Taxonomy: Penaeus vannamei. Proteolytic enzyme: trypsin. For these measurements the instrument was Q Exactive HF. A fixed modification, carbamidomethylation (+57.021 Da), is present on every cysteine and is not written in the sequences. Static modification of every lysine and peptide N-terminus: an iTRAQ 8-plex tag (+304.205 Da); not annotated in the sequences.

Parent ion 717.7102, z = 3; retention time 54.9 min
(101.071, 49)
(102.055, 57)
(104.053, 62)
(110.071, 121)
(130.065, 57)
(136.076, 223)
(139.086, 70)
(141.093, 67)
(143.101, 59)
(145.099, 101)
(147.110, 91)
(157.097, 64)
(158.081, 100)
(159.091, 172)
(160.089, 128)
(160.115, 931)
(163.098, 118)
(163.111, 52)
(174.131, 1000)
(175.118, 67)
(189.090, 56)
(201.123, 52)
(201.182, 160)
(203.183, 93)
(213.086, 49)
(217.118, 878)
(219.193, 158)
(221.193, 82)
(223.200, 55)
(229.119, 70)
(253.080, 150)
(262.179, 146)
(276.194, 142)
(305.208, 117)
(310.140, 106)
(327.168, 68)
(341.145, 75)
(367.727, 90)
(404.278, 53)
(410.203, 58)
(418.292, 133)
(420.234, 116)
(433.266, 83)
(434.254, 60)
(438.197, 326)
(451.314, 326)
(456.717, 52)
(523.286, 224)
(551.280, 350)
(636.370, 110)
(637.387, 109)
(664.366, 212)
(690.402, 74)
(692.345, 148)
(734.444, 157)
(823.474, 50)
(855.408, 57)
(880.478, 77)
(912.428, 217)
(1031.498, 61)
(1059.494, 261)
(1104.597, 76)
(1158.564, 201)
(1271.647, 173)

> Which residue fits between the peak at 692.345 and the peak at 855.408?
The gap is 163.063, which matches tyrosine (Y), residue mass 163.063.

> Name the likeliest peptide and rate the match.
* DTGNYGFVLPPDQIIPT, probability 99%

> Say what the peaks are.
y(2) at 217.118; internal PPDQI at 551.280; internal PPDQ at 438.197; b(7) at 1059.494; imm(Y) at 136.076; b(6) at 912.428; internal PPDQII at 664.366; b(8) at 1158.564; b(9) at 1271.647; b(4) at 692.345; intact tag at 305.208; b(1) at 420.234; internal PPD at 310.140; y(8) at 880.478; internal PDQ at 341.145; a(7) at 1031.498; b(5) at 855.408; y(1)-H2O at 102.055; imm(Q) at 101.071

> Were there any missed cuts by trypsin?
The peptide contains none.